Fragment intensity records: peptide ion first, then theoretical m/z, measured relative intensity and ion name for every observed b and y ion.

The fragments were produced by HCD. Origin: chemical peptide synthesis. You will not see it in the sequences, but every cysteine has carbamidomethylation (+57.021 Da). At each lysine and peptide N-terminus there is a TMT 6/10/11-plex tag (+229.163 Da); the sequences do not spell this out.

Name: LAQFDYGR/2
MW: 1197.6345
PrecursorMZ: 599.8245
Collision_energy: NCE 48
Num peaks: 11
175.119 639 y1
232.140 130 y2
343.254 420 b1
395.204 999 y3
414.291 450 b2
510.231 40 y4
542.350 370 b3
657.299 30 y5
689.418 50 b4
804.445 220 b5
856.395 60 y7

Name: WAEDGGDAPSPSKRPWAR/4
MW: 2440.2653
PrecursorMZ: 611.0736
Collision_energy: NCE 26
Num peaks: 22
175.119 40 y1
416.250 20 b1
470.944 70 y10³⁺
487.287 30 b2
494.623 999 y11³⁺
529.288 20 y4
532.965 20 y12³⁺
570.979 220 y14³⁺
609.322 50 y15³⁺
613.870 20 y8²⁺
616.329 50 b3
638.335 20 b14³⁺
657.386 20 y9²⁺
676.015 10 y17³⁺
705.912 160 y10²⁺
731.356 110 b4
732.713 10 b16³⁺
741.431 30 y11²⁺
756.392 50 b17³⁺
855.966 10 y14²⁺
960.426 320 b7
1031.463 30 b8

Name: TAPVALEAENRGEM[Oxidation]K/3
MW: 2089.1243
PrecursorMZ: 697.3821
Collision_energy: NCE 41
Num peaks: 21
331.218 919 b1
376.276 317 y1
402.255 999 b2
490.263 63 y6²⁺
499.308 63 b3
523.311 48 y2
590.303 16 y8²⁺
598.376 412 b4
669.413 682 b5
709.375 32 y4
711.366 16 y10²⁺
719.896 16 b12²⁺
782.497 206 b6
784.418 95 b13²⁺
844.946 16 y13²⁺
857.935 16 b14²⁺
911.540 174 b7
982.577 63 b8
1111.620 63 b9
1225.663 32 b10
1714.863 63 b14

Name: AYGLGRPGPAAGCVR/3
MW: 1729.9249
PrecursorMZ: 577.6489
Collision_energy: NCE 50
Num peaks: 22
175.119 959 y1
246.123 10 y4²⁺
274.187 130 y2
301.207 759 b1
365.687 30 y7²⁺
424.253 60 b6²⁺
434.218 50 y3
464.271 509 b2
491.239 150 y4
501.290 160 b8²⁺
521.292 999 b3
549.817 20 b9²⁺
562.277 260 y5
620.854 30 b11²⁺
633.314 270 y6
649.364 40 b12²⁺
691.398 170 b5
715.870 40 y14²⁺
730.366 200 y7
787.388 300 y8
847.499 20 b6
884.441 430 y9

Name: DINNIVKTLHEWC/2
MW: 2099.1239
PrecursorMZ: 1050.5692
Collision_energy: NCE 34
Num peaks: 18
179.048 190 y1
345.197 699 b1
365.128 80 y2
458.281 180 b2
572.324 200 b3
628.392 180 b7²⁺
631.229 200 y4
678.916 549 b8²⁺
686.367 390 b4
735.458 599 b9²⁺
799.451 240 b5
803.988 709 b10²⁺
868.509 999 b11²⁺
898.520 220 b6
961.549 150 b12²⁺
1202.619 110 y7
1255.777 110 b7
1301.687 130 y8

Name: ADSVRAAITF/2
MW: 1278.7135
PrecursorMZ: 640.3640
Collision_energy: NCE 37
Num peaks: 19
166.086 500 y1
267.134 457 y2
301.207 266 b1
379.722 340 b5²⁺
380.218 85 y3
415.240 106 b6²⁺
416.234 584 b2
450.759 436 b7²⁺
451.255 106 y4
503.266 266 b3
507.301 457 b8²⁺
557.825 425 b9²⁺
602.335 308 b4
678.393 96 y6
777.462 64 y7
864.494 999 y8
900.510 138 b7
979.521 340 y9
1013.594 74 b8

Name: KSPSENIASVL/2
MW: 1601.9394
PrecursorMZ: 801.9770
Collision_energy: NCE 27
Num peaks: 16
231.170 40 y2
318.202 10 y3
389.239 10 y4
494.297 50 b5²⁺
551.319 160 b6²⁺
587.428 40 b1
607.861 440 b7²⁺
643.379 759 b8²⁺
674.460 30 b2
686.895 999 b9²⁺
736.430 799 b10²⁺
929.494 10 y9
987.588 10 b5
1101.630 20 b6
1214.714 30 b7
1285.752 30 b8

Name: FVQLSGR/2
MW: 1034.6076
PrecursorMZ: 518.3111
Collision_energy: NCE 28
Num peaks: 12
175.119 899 y1
232.140 150 y2
319.172 210 y3
377.239 779 b1
432.257 200 y4
476.307 599 b2
560.315 360 y5
604.366 999 b3
659.383 689 y6
717.450 719 b4
804.482 509 b5
861.503 400 b6